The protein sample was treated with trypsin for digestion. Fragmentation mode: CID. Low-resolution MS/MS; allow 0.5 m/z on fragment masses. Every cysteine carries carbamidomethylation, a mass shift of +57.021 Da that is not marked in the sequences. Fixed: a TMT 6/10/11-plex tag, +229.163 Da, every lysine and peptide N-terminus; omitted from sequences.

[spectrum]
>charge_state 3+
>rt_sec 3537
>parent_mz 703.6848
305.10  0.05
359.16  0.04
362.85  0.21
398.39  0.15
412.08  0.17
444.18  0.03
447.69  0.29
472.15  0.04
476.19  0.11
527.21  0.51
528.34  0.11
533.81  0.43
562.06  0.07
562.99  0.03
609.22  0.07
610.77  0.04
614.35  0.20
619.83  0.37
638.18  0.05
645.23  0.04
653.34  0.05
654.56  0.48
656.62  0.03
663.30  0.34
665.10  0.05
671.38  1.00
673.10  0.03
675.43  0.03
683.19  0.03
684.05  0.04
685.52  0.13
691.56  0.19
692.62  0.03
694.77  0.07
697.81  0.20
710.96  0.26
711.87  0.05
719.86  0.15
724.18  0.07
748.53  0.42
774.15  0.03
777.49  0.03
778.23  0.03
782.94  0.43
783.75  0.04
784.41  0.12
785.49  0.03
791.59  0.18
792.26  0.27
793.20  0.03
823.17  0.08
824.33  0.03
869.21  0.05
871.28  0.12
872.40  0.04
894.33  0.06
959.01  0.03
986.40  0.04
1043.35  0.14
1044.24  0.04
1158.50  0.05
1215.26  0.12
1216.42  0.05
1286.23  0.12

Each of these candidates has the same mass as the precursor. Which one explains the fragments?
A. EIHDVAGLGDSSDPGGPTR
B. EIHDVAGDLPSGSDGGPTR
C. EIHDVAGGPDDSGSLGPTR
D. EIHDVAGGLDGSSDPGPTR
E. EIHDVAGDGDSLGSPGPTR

Which one? E, EIHDVAGDGDSLGSPGPTR. Matched ions (b and y): 15 for A, 18 for B, 19 for C, 17 for D and 29 for E.

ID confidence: 99%
Marked peaks:
b3^2+ 305.10
b1 359.16
b4^2+ 362.85
b5^2+ or y4-H2O 412.08
a2 444.18
b6^2+ 447.69
b2 472.15
b7^2+ 476.19
y5 527.21
y5 iso1 528.34
b8^2+ 533.81
b3 609.22
y6 614.35
b10^2+ 619.83
b11^2+ 663.30
y7 671.38
precursor-H2O^3+ 697.81
b12-H2O^2+ 710.96
b12^2+ 719.86
b4 724.18
b13^2+ 748.53
b14-H2O^2+ 782.94
y8 784.41
y8 iso1 785.49
b14^2+ 792.26
b5 823.17
b5 iso1 824.33
y9 871.28
y9 iso1 872.40
b6 894.33
y10 986.40
y11 1043.35
y11 iso1 1044.24
y12 1158.50
y13 1215.26
y13 iso1 1216.42